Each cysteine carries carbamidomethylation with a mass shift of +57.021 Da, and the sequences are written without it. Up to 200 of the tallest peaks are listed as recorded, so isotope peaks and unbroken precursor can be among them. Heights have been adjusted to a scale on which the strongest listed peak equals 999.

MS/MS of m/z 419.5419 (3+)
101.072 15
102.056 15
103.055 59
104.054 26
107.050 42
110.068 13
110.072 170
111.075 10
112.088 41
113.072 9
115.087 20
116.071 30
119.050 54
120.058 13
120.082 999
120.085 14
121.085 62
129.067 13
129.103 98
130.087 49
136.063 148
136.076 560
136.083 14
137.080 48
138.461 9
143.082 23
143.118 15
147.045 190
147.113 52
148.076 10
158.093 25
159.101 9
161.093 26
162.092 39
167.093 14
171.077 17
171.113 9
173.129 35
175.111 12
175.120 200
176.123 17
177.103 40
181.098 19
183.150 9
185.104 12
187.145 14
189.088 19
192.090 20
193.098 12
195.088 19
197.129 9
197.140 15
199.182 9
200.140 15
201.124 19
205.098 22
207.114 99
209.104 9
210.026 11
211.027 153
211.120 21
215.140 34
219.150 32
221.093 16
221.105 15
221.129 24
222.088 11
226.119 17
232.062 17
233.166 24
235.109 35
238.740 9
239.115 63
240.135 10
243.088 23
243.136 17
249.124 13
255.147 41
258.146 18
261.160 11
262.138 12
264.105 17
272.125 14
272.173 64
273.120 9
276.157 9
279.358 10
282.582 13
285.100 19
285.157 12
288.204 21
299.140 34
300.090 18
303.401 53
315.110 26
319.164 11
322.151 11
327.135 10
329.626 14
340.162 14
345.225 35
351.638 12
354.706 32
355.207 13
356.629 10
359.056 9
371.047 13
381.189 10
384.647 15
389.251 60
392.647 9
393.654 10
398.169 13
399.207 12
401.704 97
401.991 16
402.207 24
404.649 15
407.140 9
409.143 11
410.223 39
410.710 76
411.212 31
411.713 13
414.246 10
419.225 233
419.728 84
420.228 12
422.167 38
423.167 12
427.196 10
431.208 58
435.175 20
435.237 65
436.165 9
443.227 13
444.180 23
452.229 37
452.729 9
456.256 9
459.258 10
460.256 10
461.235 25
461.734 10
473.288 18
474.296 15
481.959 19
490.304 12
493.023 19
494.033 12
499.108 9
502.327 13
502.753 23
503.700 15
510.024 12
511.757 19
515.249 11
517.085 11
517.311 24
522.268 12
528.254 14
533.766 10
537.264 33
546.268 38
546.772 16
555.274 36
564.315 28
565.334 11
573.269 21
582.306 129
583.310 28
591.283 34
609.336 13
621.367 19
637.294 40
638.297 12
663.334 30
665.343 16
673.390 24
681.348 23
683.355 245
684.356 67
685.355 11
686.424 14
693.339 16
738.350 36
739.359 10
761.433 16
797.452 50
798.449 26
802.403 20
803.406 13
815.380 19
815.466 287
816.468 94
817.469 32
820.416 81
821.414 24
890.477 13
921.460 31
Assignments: 175.120 y1 +R; 272.173 y2 +P; 435.237 y3 +Y; 582.306 y4 +F; 683.355 y5 +T; 820.416 y6 +H; 410.710 y6^2; 921.460 y7 +T; 461.235 y7^2; 511.757 y8^2 +T; 555.274 y9^2 +S; 235.109 b2 +FS; 158.093 y1-NH3; 255.147 y2-NH3; 665.343 y5-H2O; 802.403 y6-H2O; 401.704 y6-H2O^2; 452.229 y7-H2O^2; 502.753 y8-H2O^2; 546.268 y9-H2O^2; 207.114 a2; 161.093 int ST-CO; 171.077 int ST-H2O; 189.088 int ST; 211.120 int TH-CO; 221.105 int TH-H2O; 221.129 int TF-CO; 239.115 int TH; 249.124 int TF; 322.151 int TTH-H2O; 340.162 int TTH; 427.196 int STTH; 110.072 imm H; 112.088 imm R-NH3; 120.082 imm F; 136.076 imm Y; 111.075 imm H M+1; 121.085 imm F M+1; 137.080 imm Y M+1; 176.123 y1 M+1; 402.207 y6-H2O^2 M+1; 411.212 y6^2 M+1; 411.713 y6^2 M+2; 452.729 y7-H2O^2 M+1; 461.734 y7^2 M+1; 546.772 y9-H2O^2 M+1; 583.310 y4 M+1; 684.356 y5 M+1; 685.355 y5 M+2; 803.406 y6-H2O M+1; 821.414 y6 M+1
Interpretation: FSTTHTFYPR
Reliability: 0.99
Molecular formula: C59H81N15O16
Share of listed intensity explained: 49%
Bonds covered: 9 of 9
Order not fixed by the main ion series: none

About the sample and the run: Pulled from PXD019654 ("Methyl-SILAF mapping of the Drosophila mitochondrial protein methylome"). Sample organism: Drosophila melanogaster. Proteolytic enzyme: trypsin. Which fragmentation method? HCD.